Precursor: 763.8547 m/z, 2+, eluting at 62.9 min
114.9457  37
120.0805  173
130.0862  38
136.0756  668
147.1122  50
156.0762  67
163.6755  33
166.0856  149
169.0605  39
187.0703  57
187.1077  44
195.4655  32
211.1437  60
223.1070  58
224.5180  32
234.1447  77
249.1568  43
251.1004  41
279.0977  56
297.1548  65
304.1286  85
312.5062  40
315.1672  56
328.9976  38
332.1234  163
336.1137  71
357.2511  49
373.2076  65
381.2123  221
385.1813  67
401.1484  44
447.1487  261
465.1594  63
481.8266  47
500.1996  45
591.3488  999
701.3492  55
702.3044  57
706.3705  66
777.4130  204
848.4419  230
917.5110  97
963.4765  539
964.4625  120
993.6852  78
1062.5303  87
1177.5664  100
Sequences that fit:
1. EGYDVDAADPLFSK [0.99]
Modified residues: none
Chemical formula: C68H99N15O25
Mass error: +0.8 ppm
Bond coverage: 11 of 13
Precursor neutral mass: 1525.695 Da
Order not fixed by the main ion series: E1-G2, P10-L11
Annotated peaks:
Imm-F	120.0805
y1-NH3	130.0862
Imm-Y	136.0756
y1	147.1122
b2-H2O	169.0605
b2	187.0703
PL internal	211.1437
y2	234.1447
YD-CO internal	251.1004
YD internal	279.0977
b3-H2O	332.1234
y3	381.2123
b4-H2O	447.1487
b4	465.1594
y5	591.3488
y6	706.3705
y7	777.4130
y8	848.4419
y9	963.4765
y10	1062.5303
y11	1177.5664

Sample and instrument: Species sampled: Paramecium tetraurelia. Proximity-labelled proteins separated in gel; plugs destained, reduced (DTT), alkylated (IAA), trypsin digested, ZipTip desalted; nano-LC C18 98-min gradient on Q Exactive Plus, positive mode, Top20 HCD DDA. The protein sample was treated with trypsin for digestion.